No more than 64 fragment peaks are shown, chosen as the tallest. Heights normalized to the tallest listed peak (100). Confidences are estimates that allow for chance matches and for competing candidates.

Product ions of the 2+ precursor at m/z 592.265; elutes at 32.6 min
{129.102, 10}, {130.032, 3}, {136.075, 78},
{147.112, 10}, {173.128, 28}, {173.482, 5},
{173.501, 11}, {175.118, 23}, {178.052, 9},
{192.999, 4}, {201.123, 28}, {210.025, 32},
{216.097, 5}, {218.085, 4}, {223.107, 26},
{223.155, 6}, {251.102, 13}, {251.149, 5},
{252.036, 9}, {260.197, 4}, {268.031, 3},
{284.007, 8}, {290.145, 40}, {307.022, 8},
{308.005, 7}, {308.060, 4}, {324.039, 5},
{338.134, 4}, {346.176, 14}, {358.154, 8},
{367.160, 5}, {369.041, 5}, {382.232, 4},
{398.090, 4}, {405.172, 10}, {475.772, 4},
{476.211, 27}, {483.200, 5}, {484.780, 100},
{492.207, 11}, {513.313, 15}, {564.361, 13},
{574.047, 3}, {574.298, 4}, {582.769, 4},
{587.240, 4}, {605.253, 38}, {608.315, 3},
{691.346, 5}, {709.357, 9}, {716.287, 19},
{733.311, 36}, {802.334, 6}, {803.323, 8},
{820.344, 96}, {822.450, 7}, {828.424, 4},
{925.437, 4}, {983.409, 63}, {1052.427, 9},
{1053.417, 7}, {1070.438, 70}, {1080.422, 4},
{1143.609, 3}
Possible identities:
1) ISYSQEADDR [0.99]
Elemental formula: C48H74N14O21
Matched intensity: 66%
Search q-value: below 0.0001
Neutral mass: 1182.515 Da
Fragment annotation: 820.344: y7 | 136.075: imm. Y | 1070.438: y9 | 983.409: y8 | 290.145: y2 | 605.253: y5 | 733.311: y6 | 173.128: a2 | 201.123: b2 | 476.211: y4 | 223.107: SY-CO internal | 175.118: y1 | 716.287: y6-NH3 | 346.176: b3-H2O | 251.102: SY internal | 492.207: y8++ | 405.172: y3 | 1052.427: y9-H2O | 358.154: y6-H2O++ | 803.323: y7-NH3 | 1053.417: y9-NH3 | 802.334: y7-H2O | 216.097: SQ internal | 367.160: y6++ | 483.200: y8-H2O++ | 587.240: y5-H2O | 338.134: SYS internal

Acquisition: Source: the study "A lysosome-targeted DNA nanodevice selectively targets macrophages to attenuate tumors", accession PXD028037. Species of origin: Mus musculus. The proteins had been digested by trypsin. Spectra were recorded on Orbitrap Fusion Lumos using HCD fragmentation.